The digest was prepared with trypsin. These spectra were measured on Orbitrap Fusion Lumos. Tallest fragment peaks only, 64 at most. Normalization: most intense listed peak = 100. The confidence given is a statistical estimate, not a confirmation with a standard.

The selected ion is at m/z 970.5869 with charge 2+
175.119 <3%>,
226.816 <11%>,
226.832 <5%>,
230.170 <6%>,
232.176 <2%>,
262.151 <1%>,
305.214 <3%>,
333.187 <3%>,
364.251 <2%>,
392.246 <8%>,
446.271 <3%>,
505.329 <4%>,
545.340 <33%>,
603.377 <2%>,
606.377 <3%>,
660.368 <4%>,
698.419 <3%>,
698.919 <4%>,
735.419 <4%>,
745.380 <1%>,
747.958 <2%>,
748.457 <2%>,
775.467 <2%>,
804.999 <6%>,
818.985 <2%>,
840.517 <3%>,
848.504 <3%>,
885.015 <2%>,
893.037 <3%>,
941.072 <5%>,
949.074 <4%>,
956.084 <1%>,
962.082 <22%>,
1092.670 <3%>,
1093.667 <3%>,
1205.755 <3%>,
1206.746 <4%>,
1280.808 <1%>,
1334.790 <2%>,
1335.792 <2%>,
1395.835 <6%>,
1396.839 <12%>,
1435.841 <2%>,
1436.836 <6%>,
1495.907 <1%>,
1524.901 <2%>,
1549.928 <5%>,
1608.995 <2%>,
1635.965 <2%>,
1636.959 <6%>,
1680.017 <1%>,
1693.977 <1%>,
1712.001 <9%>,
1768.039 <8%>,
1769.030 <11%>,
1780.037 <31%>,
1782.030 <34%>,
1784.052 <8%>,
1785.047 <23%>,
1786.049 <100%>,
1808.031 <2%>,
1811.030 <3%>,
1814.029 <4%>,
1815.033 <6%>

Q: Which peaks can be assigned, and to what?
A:
y1	175.119
y2	262.151
y3	333.187
y4	446.271
y5	545.340
y6	660.368
y7	1092.670
y8	1205.755
y8^2	603.377
y9	1334.790
y10	1435.841
b1	392.246
b2	505.329
b3	606.377
b4	735.419
b5	848.504
b6	1280.808
b7	1395.835
b7^2	698.419
b8^2	747.958
a1	364.251
parent-NH3^2	962.082
cleaved tag	305.214
b7^2 M+1	698.919
b8^2 M+1	748.457
y7 M+1	1093.667
y9 M+1	1335.792

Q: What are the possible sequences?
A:
1. [TMTpro]-SLTEIK[TMTpro]DVLASR (0.99)

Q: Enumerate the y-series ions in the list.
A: y1, y2, y3, y4, y5, y6, y7, y8, y9 and y10.